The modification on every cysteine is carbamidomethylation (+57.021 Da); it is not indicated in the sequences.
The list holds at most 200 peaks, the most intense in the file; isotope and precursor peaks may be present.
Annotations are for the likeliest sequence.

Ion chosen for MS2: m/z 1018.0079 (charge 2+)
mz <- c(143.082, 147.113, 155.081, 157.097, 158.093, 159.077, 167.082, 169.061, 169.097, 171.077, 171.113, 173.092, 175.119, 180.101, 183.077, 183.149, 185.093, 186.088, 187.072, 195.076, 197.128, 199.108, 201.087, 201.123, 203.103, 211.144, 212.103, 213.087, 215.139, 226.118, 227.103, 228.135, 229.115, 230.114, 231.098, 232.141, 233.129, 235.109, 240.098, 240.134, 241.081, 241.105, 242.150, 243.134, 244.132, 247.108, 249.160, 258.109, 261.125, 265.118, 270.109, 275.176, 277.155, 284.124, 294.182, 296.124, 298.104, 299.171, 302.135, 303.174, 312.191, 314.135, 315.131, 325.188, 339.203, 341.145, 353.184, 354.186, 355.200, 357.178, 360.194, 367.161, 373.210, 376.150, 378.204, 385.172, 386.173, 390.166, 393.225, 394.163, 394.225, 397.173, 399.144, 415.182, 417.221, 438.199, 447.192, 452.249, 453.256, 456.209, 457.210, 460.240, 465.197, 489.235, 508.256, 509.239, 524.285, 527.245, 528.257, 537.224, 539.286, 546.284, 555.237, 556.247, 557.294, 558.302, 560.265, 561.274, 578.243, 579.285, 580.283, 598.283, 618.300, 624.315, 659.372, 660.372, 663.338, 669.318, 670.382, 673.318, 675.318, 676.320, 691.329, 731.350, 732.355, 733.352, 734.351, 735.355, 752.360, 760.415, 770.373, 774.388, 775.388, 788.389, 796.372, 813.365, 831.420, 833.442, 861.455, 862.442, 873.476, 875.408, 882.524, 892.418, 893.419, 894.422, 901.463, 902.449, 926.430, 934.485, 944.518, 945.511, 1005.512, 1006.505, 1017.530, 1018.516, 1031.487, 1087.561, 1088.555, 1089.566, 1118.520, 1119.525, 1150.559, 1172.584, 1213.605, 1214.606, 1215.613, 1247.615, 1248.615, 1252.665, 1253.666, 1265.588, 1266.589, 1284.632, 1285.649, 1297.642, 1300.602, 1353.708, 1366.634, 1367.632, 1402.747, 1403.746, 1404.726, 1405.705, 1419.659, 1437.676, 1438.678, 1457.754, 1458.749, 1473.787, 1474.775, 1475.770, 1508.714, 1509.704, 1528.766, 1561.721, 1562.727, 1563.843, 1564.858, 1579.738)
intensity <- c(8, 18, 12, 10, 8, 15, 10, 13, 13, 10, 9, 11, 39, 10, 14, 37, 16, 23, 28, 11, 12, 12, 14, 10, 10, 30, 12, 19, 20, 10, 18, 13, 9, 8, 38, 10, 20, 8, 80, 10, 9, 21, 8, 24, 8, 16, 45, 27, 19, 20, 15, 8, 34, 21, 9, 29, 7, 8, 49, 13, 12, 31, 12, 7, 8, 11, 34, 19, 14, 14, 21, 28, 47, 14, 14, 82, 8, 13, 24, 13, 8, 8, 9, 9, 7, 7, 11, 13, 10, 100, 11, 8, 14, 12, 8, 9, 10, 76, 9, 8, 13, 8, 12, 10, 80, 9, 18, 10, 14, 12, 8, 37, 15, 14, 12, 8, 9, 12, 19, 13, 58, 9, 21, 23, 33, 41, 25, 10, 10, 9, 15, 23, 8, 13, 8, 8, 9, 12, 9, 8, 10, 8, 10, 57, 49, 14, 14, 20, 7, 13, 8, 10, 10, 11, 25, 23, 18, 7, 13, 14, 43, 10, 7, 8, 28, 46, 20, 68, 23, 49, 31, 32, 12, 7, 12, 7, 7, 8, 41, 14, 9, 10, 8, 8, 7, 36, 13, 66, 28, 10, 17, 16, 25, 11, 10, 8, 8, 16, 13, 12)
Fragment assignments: y1 +K (147.113), y3 +PE (373.210), y4 +S (460.240), y5 +P (557.294), y6 +L (670.382), y7 +Y (833.442), y8 +T (934.485), y10 +SE (1150.559), y11 +P (1247.615), y11²⁺ (624.315), y13 +PL (1457.754), b2 +LY (277.155), b3 +T (378.204), y3-H2O (355.200), y5-H2O (539.286), b3-H2O (360.194), b4-H2O (489.235), b5-H2O (560.265), a2 (249.160), y5 M+1 (558.302), y11 M+1 (1248.615), y13 M+1 (1458.749)
Likeliest peptide: LYTEAPLPSETYLPSPEK, 99%
Precursor mass error: -9.1 ppm
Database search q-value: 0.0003
Source protein: Phosphoinositide phospholipase C (PLCL1, A0ABI7YF64)
Protein positions: 516-533
Observed mass: 2034.001 Da
Residues the ladder does not order: L1-Y2, E4-A5, P6-L7, S9-E10, P16-E17

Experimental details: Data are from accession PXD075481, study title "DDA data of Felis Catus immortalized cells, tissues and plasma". The biological material was derived from Felis catus. Peptides were generated by digestion with trypsin. Run on Q Exactive HF, fragmented with HCD.